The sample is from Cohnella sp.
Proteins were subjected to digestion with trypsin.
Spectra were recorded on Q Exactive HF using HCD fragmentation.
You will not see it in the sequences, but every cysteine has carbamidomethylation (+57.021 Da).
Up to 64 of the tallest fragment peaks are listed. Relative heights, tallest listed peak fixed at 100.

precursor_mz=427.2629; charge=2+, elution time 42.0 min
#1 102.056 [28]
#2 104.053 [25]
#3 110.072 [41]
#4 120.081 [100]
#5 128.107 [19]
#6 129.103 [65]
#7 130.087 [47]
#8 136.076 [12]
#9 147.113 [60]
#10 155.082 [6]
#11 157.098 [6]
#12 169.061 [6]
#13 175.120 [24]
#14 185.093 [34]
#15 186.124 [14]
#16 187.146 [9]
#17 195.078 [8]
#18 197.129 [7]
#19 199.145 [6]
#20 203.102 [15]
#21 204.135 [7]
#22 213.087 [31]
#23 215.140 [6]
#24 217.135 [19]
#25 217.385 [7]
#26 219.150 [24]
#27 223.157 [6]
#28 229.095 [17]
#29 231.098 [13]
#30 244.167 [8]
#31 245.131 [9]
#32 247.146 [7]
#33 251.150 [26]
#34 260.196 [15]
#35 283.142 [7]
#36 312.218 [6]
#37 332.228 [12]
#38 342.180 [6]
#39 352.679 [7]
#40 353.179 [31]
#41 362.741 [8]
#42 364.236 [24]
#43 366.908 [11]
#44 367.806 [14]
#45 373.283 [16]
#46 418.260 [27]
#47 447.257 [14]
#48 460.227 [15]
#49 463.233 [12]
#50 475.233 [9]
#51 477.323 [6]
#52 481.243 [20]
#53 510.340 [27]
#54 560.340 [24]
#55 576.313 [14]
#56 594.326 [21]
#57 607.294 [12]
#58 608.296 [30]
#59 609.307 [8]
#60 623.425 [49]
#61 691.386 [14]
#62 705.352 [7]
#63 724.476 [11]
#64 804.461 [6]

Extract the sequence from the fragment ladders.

Converting the precursor at m/z 427.2629 (2+) to neutral mass gives 852.511 Da.

Start at 19.018 (water plus a proton) and follow the y series from the C-terminus:
y1 147.113: +128.095 = K
y2 260.196: +113.083 = L/I
y3 373.283: +113.087 = L/I
y4 510.340: +137.057 = H
y5 623.425: +113.085 = L/I
y6 724.476: +101.051 = T
Mass difference, last y ion to MH+: 129.04 = perhaps E

The b series goes from the N-terminus, and its starting value is a proton (1.007):
b2 231.098: +230.091 = a gap, perhaps E + T, or M + V
b4 481.243: +250.145 = a gap, perhaps H + L/I
b5 594.326: +113.083 = L/I
From the last b ion up to MH+ less water: 241.18 = a gap, perhaps K + L/I

Combined: [129.04 Da]TLHLLK. These steps give only the mass of each gap. I and L are not distinguished.

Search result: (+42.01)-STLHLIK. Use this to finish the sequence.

129.04 Da is (+42.01)-S, whose residues add up to 129.043.
Total: 852.507 Da calculated, 852.511 Da from the precursor.

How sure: 85%
Peak identities:
y_1-H2O 129.103
y_1 147.113
y_5 623.425
y_1-NH3 130.087
Imm-H 110.072
b_2-H2O 213.087
a_1 102.056
precursor-H2O++ 418.260
y_4 510.340
internal LHL 364.236
b_5 594.326
b_4 481.243
y_3 373.283
y_2 260.196
a_2 203.102
b_5-H2O 576.313
b_2 231.098
b_4-H2O 463.233
y_6 724.476
y_6++ 362.741
internal LHLI 477.323
y_5++ 312.218